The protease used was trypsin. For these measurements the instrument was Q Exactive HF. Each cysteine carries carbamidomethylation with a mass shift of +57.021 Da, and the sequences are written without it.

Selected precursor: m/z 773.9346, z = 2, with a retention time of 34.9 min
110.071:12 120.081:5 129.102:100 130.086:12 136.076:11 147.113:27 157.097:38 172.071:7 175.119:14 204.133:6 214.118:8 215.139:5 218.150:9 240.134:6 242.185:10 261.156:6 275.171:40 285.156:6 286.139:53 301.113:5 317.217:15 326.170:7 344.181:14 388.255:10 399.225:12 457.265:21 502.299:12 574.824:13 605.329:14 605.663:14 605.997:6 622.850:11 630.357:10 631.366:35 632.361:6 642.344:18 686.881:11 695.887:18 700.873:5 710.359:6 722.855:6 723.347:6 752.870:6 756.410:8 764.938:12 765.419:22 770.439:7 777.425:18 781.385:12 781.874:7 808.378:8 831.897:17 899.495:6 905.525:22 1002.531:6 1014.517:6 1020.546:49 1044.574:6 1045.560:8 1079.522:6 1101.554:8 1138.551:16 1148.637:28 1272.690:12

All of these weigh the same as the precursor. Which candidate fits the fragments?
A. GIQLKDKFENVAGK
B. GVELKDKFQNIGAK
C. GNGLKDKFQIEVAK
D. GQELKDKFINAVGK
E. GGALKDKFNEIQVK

It is B, GVELKDKFQNIGAK.

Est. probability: 0.99
Matched peaks: y1 147.113; y2 218.150; y3 275.171; y4 388.255; y5 502.299; y6 630.357; y7 777.425; y8 905.525; y9 1020.546; y10 1148.637; y10 2+ 574.824; y11 2+ 631.366; y12 2+ 695.887; b2 157.097; b3 286.139; b4 399.225; b6 642.344; b7 770.439; b9 1045.560; b11 1272.690; b13 2+ 700.873; y1-NH3 130.086; y9-H2O 1002.531; y11-NH3 2+ 622.850; y12-H2O 2+ 686.881; b8-H2O 899.495; a2 129.102; precursor-NH3 2+ 765.419; internal LK 242.185; internal NIG 285.156; F immonium 120.081